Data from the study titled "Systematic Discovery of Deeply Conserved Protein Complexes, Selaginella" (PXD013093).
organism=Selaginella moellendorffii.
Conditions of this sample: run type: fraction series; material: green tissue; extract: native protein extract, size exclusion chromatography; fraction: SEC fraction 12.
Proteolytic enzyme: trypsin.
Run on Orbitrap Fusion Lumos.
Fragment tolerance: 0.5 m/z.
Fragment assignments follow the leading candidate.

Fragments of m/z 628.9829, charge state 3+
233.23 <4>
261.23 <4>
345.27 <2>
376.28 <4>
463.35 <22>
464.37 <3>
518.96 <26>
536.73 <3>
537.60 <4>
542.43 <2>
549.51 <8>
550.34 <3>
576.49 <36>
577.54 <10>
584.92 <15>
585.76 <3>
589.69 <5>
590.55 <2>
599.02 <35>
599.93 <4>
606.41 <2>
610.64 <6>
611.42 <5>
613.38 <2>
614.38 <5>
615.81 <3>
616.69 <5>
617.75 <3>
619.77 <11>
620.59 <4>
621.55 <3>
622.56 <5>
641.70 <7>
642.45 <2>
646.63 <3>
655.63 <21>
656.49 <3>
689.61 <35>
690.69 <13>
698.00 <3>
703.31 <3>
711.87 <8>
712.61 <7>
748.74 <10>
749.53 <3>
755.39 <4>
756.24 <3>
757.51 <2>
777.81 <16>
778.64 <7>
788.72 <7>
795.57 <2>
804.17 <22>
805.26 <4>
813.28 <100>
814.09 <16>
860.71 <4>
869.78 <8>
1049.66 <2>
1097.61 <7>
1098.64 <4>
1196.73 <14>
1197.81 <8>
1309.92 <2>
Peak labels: a2 at 233.23 | b2 at 261.23 | y4 at 376.28 | y5 at 463.35 | y5 isotope at 464.37 | b10 2+ at 549.51 | y6 at 576.49 | y6 isotope at 577.54 | b11 2+ at 599.02 | y13 2+ at 622.56 | b5 at 642.45 | b12 2+ at 655.63 | y7 at 689.61 | y7 isotope at 690.69 | b13 2+ at 711.87 | y15 2+ at 748.74 | y8 at 788.72 | y16-H2O 2+ at 804.17 | y16 2+ at 813.28 | y17 2+ at 869.78 | b10 at 1097.61 | b10 isotope at 1098.64 | b11 at 1196.73 | b11 isotope at 1197.81
Candidate sequences:
* FLEDHPGGDEVILSATGK, probability 99%
PTMs: none | Theoretical neutral mass: 1883.9265 Da | Precursor error: +0.2 ppm | Bonds covered: 9 of 17 | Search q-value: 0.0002 | Protein: Cytochrome b5 heme-binding domain-containing protein (SELMODRAFT_271829, D8SRW7) | Residues: 33-50 | Precursor neutral mass: 1883.927 Da